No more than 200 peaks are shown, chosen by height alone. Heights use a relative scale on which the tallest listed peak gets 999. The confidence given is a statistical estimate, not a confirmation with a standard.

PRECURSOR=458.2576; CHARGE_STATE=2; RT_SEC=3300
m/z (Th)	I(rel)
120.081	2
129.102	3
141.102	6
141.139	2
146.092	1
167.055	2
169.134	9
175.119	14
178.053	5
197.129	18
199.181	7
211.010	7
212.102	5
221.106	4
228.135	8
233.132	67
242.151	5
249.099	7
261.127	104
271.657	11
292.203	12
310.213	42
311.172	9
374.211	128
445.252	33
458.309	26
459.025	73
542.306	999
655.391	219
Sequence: M(ox)LLPGGVGR
Conf.: secure
Modifications: oxidation on M1
Mass error: -0.1 ppm
Bond coverage: 4 of 8
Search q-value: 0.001
Source protein: Olfactomedin-like protein 1 (OLFML1, Q6UWY5)
Residues: 250-258
Neutral mass: 914.501 Da
Order not fixed by the main ion series: M1-L2, G5-G8
Peak assignments: 175.119 y1, 445.252 y5, 542.306 y6, 271.657 y6²⁺, 655.391 y7, 261.127 b2, 374.211 b3, 197.129 b2-CH4SO, 310.213 b3-CH4SO, 233.132 a2, 212.102 internal-PGG, 311.172 internal-PGGV

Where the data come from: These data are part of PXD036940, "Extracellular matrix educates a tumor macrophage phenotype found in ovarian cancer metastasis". The origin of the sample is Homo sapiens. Protein digestion was performed with trypsin. Acquisition instrument: Q Exactive.